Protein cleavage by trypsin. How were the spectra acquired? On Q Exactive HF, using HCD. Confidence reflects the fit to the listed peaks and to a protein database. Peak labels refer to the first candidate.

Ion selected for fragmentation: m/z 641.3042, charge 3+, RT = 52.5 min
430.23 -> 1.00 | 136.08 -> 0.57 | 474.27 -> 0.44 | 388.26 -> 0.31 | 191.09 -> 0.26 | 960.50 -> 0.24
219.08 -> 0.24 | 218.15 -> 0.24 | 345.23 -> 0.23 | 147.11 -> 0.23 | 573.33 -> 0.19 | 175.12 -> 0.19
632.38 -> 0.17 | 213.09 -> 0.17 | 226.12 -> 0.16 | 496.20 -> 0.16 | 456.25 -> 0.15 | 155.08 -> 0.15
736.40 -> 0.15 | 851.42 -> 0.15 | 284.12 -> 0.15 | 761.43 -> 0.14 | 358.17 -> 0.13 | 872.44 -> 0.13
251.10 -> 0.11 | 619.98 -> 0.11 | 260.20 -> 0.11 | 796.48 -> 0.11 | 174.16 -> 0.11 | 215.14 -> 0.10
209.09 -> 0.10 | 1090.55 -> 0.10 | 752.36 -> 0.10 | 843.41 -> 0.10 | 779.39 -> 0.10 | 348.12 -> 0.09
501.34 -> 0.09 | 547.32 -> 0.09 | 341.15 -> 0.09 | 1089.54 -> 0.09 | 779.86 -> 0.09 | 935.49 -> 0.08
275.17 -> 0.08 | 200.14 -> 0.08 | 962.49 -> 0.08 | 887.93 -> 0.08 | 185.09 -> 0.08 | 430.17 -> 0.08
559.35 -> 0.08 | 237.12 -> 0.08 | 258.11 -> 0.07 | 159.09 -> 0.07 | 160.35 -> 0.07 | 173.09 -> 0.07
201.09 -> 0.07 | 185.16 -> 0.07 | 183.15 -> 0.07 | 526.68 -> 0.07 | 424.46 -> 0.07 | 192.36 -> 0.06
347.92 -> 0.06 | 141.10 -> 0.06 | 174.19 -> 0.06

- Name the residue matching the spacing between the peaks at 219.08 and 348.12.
  Observed 129.04, residue mass 129.04, matched to glutamate (E).

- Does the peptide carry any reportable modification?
  Yes, modified as follows: oxidation on M1.

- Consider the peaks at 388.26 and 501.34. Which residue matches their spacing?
  The spacing comes out at 113.08. That corresponds to leucine or isoleucine (L/I), residue mass 113.08.

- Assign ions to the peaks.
  147.11: y(1) +K, 260.20: y(2) +L, 388.26: y(4) +GA, 501.34: y(5) +I, 632.38: y(6) +M, 761.43: y(7) +E, 960.50: y(9) +AQ, 887.93: y(16)^2, 219.08: b(2) +M[+15.9949]A, 348.12: b(3) +E, 872.44: y(8)-NH3, 779.39: y(14)-NH3^2, 843.41: y(15)-H2O^2, 155.08: b(2)-CH4SO, 284.12: b(3)-CH4SO, 191.09: a(2), 358.17: int(DNK)

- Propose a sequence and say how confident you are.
  M[+15.9949]AEQDNKEAQEMIGALK
Reliability: confident